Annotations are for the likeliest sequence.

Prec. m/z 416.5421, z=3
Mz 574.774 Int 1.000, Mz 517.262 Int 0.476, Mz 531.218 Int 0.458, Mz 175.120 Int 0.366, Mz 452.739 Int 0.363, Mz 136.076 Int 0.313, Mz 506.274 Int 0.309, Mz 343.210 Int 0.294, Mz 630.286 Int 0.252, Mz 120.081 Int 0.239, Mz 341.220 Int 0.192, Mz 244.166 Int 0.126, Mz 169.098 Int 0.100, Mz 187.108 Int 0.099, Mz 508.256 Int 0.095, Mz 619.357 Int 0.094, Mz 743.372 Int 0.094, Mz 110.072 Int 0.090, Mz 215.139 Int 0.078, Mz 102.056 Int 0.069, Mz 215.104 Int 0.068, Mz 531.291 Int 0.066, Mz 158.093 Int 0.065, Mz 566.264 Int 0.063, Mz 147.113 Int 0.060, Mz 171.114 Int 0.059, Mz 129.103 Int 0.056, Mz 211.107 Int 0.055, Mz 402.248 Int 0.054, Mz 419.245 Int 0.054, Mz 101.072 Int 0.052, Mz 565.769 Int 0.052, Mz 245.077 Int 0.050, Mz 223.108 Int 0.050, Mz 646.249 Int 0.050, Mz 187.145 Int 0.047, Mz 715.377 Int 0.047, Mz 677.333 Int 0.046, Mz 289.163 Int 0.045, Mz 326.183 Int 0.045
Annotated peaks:
mz,ion
574.774,y9(2+)
517.262,y8(2+)
175.120,y1
452.739,y7(2+)
187.108,a2
508.256,y8-H2O(2+)
102.056,immonium E
215.104,b2
158.093,y1-NH3
566.264,y9-NH3(2+)
419.245,y3
565.769,y9-H2O(2+)
245.077,N(deam)E internal
677.333,y5
Ranked matches: {"VN(deam)EAREELMR": "99%"}
Mods: deamidation on N2
Formula: C50H86N16O19S
Calculated monoisotopic mass: 1246.5976 Da
Error: +5.5 ppm
Share of listed intensity explained: 46%
Bond coverage: 6 of 9
Measured neutral mass: 1246.604 Da
Order not fixed by the main ion series: A4-R5, L8-M9

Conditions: Sample source (organism): Homo sapiens. The sample: material: colorectal tissue, microdissected cells (FFPE); clinical group: cancer. Enzyme: trypsin. Fragmentation type: HCD.